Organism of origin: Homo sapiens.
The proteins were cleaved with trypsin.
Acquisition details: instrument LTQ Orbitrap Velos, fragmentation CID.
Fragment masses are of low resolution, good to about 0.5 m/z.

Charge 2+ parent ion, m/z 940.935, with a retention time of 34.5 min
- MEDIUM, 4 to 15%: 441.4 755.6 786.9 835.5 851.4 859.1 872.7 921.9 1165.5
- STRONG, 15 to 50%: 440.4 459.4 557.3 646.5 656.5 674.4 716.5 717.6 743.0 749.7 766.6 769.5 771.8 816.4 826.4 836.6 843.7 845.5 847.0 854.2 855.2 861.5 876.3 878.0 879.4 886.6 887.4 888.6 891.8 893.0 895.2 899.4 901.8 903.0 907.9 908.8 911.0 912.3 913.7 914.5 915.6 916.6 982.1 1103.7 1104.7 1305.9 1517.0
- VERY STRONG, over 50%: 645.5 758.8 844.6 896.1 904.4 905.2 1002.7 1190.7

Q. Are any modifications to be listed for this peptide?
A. No.

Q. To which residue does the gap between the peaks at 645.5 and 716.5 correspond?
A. Observed difference: 71.0. Matching residue: alanine (A). Residue mass: 71.0.

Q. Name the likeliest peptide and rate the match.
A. YSDPLDSTSAQAGEGVQR
Confidence in the match: secure, 99%

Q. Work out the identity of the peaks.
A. y(4) = 459.4; y(6) = 645.5; y(7) = 716.5; y(8) = 844.6; y(9) = 915.6; y(10) = 1002.7; y(11) = 1103.7; y(12) = 1190.7; y(13) = 1305.9; y(15)(2+) = 758.8; b(8) = 879.4; b(11) = 1165.5; b(8)-H2O = 861.5; a(8) = 851.4; y(6) iso1 = 646.5; y(7) iso1 = 717.6; y(8) iso1 = 845.5; y(11) iso1 = 1104.7

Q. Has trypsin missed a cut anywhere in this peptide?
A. Missed cleavages: none.

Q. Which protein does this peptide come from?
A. Docking protein 1 (DOK1, Q99704), residues 315 to 332.